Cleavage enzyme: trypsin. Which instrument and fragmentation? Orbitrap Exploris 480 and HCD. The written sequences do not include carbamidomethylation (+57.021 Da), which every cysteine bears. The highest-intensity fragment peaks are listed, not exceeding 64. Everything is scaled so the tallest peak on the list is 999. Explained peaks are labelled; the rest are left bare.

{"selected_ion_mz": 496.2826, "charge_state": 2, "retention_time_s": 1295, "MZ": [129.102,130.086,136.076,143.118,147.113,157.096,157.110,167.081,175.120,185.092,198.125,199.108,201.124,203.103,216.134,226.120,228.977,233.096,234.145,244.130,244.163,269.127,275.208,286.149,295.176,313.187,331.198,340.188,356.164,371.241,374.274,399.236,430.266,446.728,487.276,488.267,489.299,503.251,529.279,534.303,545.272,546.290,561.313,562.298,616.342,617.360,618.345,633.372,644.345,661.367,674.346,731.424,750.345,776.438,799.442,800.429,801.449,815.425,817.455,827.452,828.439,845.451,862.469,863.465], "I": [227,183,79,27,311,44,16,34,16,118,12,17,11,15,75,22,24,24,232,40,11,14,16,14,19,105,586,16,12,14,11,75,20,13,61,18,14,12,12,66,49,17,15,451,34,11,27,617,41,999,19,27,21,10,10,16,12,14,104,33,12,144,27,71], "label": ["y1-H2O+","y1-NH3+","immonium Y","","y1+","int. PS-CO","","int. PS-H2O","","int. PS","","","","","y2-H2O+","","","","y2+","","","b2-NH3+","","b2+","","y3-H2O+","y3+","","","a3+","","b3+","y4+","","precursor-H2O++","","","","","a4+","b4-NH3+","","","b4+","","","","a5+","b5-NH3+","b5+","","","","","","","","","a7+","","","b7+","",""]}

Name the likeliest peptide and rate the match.
REIYVPSK, probability 99%
Likely also present: EMLEDVKK/2 at m/z 496.26, with y2+ 275.208, y3+ 374.274, y4+ 489.299, y5+ 618.345, y7+ 862.469